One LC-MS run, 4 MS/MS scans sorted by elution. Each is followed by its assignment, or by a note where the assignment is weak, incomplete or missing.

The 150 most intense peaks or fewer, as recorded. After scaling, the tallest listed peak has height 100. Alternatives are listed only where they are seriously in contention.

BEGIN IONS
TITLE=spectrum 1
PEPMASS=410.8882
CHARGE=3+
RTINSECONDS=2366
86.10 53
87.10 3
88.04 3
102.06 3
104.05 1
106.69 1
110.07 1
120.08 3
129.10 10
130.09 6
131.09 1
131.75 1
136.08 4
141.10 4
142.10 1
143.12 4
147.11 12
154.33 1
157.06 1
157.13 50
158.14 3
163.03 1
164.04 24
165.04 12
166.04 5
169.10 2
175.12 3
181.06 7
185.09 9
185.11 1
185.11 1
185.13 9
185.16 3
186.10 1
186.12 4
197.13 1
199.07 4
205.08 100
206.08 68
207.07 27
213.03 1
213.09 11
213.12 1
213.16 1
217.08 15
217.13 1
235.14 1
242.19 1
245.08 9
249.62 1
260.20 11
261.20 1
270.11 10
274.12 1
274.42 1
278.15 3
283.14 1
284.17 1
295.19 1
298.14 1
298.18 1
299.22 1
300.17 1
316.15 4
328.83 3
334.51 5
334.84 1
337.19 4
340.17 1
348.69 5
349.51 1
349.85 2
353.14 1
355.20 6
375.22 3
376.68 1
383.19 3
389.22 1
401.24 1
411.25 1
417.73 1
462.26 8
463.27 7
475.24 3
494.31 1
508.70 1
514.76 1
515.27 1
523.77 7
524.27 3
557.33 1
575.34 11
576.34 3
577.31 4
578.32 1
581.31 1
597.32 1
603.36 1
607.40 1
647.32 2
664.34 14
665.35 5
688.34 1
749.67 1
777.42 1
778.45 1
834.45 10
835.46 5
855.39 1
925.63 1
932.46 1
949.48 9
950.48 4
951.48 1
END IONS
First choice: ALPDGLSNK[+57.0215]MK
Assignment confidence: 90%
Mods: carbamidomethylation on K9; Precursor error: -0.8 ppm; Species: Drosophila melanogaster; Observed mass: 1229.643 Da; Residues whose order the peaks leave open: A1-L2
Labelled peaks:
86.10 → L/I immonium
87.10 → L/I immonium M+1
88.04 → D immonium
104.05 → M immonium
129.10 → y1-H2O
130.09 → y1-NH3
131.09 → y1-NH3 M+1
147.11 → y1
157.13 → a2
158.14 → a2 M+1
185.13 → b2
270.11 → int. PDG
278.15 → y2
349.51 → y9+++
383.19 → int. LPDG
389.22 → y6++
417.73 → y7++
463.27 → y3
475.24 → y8++
514.76 → y9-H2O++
515.27 → y9-H2O++ M+1
523.77 → y9++
524.27 → y9++ M+1
577.31 → y4
578.32 → y4 M+1
647.32 → y5-NH3
664.34 → y5
665.35 → y5 M+1
777.42 → y6
834.45 → y7
835.46 → y7 M+1
932.46 → y8-NH3
949.48 → y8
950.48 → y8 M+1
951.48 → y8 M+2

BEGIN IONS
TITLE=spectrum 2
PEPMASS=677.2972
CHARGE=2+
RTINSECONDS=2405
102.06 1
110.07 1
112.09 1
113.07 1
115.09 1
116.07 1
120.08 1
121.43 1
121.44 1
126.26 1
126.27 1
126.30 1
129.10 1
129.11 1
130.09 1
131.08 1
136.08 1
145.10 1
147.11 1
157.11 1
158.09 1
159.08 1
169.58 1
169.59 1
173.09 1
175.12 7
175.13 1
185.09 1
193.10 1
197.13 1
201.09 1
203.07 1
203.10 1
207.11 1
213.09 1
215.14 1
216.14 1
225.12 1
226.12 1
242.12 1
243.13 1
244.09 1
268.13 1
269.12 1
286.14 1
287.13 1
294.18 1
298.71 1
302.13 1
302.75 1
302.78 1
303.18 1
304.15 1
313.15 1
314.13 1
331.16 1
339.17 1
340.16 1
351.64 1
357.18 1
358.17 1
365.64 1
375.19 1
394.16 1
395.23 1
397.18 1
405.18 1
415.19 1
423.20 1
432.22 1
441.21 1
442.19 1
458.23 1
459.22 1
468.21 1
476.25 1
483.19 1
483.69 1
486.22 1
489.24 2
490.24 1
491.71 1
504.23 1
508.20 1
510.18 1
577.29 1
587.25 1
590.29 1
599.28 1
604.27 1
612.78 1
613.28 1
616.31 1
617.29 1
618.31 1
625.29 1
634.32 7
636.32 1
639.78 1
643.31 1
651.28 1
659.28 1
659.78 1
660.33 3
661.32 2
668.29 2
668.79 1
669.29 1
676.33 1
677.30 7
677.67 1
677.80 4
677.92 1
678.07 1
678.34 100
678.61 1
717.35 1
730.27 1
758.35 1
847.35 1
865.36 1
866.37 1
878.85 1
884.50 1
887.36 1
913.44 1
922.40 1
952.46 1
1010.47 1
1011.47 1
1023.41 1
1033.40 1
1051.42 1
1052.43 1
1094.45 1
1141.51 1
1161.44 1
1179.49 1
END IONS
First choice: ELENELDGEQR and a sodium ion in place of a proton (+21.982 Da), position not fixed by the fragments
Assignment confidence: 90%
Observed mass: 1352.580 Da
Labelled peaks:
102.06 → a1
112.09 → R-NH3 immonium
129.11 → R immonium
157.11 → y1-H2O
158.09 → y1-NH3
175.12 → y1
215.14 → a2
216.14 → a2 M+1
225.12 → b2-H2O
243.13 → b2
286.14 → int. LDG
303.18 → y2
339.17 → int. NEL-H2O
357.18 → int. NEL
394.16 → b3
415.19 → y3-NH3
432.22 → y3
489.24 → y4
490.24 → y4 M+1
508.20 → b4
587.25 → y5-NH3
604.27 → y5
612.78 → y10++
613.28 → y10++ M+1
668.29 → precursor-H2O++
668.79 → precursor-H2O++ M+1
669.29 → precursor-H2O++ M+2
677.30 → precursor++
677.80 → precursor++ M+1
717.35 → y6
847.35 → b7-H2O
865.36 → b7
866.37 → b7 M+1
1033.40 → b9-H2O
1051.42 → b9
1052.43 → b9 M+1
1094.45 → y9-NH3
1179.49 → b10

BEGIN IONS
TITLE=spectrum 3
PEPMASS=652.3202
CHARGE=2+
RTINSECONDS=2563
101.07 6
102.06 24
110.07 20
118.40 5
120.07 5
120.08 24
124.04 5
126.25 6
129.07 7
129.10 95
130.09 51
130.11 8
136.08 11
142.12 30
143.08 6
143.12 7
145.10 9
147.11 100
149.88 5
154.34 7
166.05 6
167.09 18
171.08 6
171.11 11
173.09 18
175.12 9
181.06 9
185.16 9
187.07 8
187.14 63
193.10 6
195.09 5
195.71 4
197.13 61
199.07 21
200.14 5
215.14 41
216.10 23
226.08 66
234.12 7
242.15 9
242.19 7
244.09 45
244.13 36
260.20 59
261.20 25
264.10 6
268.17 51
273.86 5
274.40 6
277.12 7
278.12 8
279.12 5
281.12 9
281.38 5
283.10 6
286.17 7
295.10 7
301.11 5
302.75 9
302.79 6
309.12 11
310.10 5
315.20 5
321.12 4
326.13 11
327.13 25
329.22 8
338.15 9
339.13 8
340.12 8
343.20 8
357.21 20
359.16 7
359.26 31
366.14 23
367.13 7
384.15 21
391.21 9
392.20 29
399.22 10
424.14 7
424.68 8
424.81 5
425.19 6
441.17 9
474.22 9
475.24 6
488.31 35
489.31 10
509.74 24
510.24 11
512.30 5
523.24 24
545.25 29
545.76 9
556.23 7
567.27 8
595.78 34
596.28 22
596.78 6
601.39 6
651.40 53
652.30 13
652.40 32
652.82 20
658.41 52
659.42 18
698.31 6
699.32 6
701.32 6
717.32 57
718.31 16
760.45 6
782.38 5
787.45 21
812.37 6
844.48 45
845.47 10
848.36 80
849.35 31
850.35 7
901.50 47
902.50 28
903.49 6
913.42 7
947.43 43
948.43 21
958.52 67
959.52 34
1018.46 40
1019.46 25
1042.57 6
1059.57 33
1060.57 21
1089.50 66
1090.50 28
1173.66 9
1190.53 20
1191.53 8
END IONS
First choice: ITAAVMH[+57.0215]MGGMK
Assignment confidence: 75%
Not ruled out: something unlisted [25%]
Observed mass: 1302.626 Da
Labelled peaks:
110.07 → H immonium
129.10 → y1-H2O
130.09 → y1-NH3
130.11 → y1-H2O M+1
143.08 → int. AA
143.12 → int. AV-CO
145.10 → int. TA-CO
147.11 → y1
171.11 → int. AV
173.09 → int. TA
187.14 → a2
197.13 → b2-H2O
215.14 → b2
242.15 → int. AAV
244.13 → int. TAA
268.17 → b3-H2O
286.17 → b3
326.13 → int. MH[+57.0215]
329.22 → a4
343.20 → int. TAAV
357.21 → b4
359.16 → y6++
391.21 → b7++
392.20 → y4
424.68 → y7++
474.22 → y8++
509.74 → y9++
510.24 → y9++ M+1
523.24 → y5
545.25 → y10++
545.76 → y10++ M+1
595.78 → y11++
596.28 → y11++ M+1
596.78 → y11++ M+2
717.32 → y6
848.36 → y7
849.35 → y7 M+1
850.35 → y7 M+2
947.43 → y8
948.43 → y8 M+1
1018.46 → y9
1019.46 → y9 M+1
1089.50 → y10
1090.50 → y10 M+1

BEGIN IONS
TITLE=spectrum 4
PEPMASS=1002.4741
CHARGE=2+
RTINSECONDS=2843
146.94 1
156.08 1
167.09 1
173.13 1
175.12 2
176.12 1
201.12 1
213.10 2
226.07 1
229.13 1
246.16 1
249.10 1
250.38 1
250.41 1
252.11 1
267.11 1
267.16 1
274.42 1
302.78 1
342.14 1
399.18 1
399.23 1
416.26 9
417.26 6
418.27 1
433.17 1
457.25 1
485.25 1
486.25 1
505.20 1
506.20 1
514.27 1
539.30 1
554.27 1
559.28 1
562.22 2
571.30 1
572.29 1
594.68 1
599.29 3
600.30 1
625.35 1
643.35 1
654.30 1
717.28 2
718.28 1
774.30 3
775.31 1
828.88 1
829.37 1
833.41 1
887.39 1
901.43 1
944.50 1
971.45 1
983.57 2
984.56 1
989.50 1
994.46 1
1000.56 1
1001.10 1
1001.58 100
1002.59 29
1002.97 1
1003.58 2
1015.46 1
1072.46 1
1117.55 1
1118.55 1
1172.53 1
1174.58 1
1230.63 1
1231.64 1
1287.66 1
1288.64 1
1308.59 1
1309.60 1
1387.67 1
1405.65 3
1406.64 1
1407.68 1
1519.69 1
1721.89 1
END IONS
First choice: SLFHNPHVNALPDGYEH[+57.0215]
Assignment confidence: 55%
Not ruled out: SLFHNPHVNALPDGYE[+57.0215]H [20%]; something unlisted [25%]
Too few site-determining ions to place the modification firmly.
Observed mass: 2002.934 Da
Labelled peaks (top candidate):
173.13 → a2
201.12 → b2
213.10 → y1
342.14 → y2
399.18 → int. FHN
433.17 → int. PDGY
457.25 → a4
485.25 → b4
486.25 → b4 M+1
505.20 → y3
506.20 → y3 M+1
559.28 → b10++
562.22 → y4
571.30 → a5
599.29 → b5
600.30 → b5 M+1
774.30 → y6
775.31 → y6 M+1
828.88 → y14++
829.37 → y14++ M+1
833.41 → b7
887.39 → y7
1072.46 → y9
1117.55 → b10
1118.55 → b10 M+1
1230.63 → b11
1231.64 → b11 M+1
1308.59 → y11
1309.60 → y11 M+1
1405.65 → y12
1406.64 → y12 M+1
1519.69 → y13

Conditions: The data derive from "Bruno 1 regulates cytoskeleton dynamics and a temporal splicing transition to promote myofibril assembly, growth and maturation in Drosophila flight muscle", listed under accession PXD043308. The sample originates from Drosophila melanogaster. Sample details: material: flight muscle. Peptides were generated by digestion with trypsin. MS/MS on Q Exactive HF, fragmentation by HCD.